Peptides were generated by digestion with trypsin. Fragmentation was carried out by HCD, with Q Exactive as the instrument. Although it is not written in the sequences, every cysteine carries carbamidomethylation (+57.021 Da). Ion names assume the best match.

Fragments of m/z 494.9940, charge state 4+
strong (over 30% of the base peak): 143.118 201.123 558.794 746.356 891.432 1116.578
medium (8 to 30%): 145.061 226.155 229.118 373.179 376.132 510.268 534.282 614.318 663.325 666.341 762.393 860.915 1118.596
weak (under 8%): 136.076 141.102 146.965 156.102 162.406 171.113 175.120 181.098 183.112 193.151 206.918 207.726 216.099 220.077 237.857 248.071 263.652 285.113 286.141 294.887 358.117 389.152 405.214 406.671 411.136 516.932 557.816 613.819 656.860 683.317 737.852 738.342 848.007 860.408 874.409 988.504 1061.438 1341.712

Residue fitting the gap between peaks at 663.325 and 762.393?
The distance between the peaks is 99.068, which fits the residue mass of valine (V), 99.068.

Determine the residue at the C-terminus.
That is lysine (K).

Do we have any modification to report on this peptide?
No reportable modification.

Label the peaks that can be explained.
143.118: internal GI-CO, 145.061: b2, 171.113: internal GI, 201.123: y2-NH3, 216.099: internal SQ, 220.077: internal CS-CO, 226.155: internal PK, 229.118: internal ID, 248.071: internal CS, 286.141: internal GID, 358.117: internal CSQ-H2O, 376.132: internal CSQ, 389.152: internal DIC, 510.268: y8++, 534.282: y4, 558.794: y9++, 613.819: y10-H2O++, 614.318: y10-NH3++, 663.325: y5, 666.341: y11++, 746.356: y12++, 762.393: y6, 860.408: y14++, 860.915: y14++ 13C, 874.409: y7-NH3, 891.432: y7, 1116.578: y9

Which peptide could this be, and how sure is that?
SGIDICSQPKEVECRAK [0.99]

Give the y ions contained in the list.
y4, y5, y6, y7, y8, y9, y11, y12 and y14.

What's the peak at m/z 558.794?
m/z 558.794: y9++, the last 9 residues (PKEVECRAK), charge 2+.

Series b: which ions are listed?
b2.

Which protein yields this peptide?
LOW QUALITY PROTEIN: mucin-2 (LOC106592222, A0ABM3CDV4), residues 1408 to 1424; it is shared, with other genes numbering 1.